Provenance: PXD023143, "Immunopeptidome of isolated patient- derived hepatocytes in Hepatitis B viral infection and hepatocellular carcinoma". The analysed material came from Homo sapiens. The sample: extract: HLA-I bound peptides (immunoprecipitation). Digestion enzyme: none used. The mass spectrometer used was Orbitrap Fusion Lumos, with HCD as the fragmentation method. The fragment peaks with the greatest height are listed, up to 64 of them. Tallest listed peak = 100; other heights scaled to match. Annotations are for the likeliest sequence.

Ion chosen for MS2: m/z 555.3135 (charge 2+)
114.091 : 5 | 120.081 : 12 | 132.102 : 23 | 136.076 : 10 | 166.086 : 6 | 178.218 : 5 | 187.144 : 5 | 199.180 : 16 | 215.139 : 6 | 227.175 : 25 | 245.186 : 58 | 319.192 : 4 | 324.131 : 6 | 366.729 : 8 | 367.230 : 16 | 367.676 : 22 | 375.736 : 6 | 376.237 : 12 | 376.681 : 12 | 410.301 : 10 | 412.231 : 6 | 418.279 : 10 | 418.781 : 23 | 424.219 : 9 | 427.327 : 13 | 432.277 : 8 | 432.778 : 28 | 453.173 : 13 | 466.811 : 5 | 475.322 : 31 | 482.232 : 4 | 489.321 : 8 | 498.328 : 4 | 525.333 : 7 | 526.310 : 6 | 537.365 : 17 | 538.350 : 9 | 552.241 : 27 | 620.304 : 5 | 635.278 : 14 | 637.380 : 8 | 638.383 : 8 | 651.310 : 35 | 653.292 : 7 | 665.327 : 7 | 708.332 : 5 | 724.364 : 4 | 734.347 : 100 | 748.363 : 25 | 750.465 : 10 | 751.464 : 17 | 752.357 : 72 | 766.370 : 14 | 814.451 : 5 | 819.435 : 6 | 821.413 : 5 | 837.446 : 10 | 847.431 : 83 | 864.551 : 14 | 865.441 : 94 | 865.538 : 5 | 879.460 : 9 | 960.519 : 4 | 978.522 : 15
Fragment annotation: 114.091 is y1-H2O; 132.102 is y1; 187.144 is TL-CO internal; 215.139 is TL internal; 227.175 is y2-H2O; 245.186 is y2; 324.131 is b3; 367.676 is b7-H2O++; 376.681 is b7++; 424.219 is b8-H2O++; 453.173 is b4; 552.241 is b5; 651.310 is b6; 724.364 is a7; 734.347 is b7-H2O; 752.357 is b7; 837.446 is a8; 847.431 is b8-H2O; 865.441 is b8; 960.519 is b9-H2O; 978.522 is b9
Shortlist:
- GHEEVVTLLL (99%)
Mods: none | Formula: C50H84N12O16 | Mass error: -0.3 ppm | Intensity explained: 58% | Bonds covered: 7 of 9 | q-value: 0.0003 | Protein's organism: Homo sapiens | Observed mass: 1108.612 Da | Stretches of unproven order: G1-E3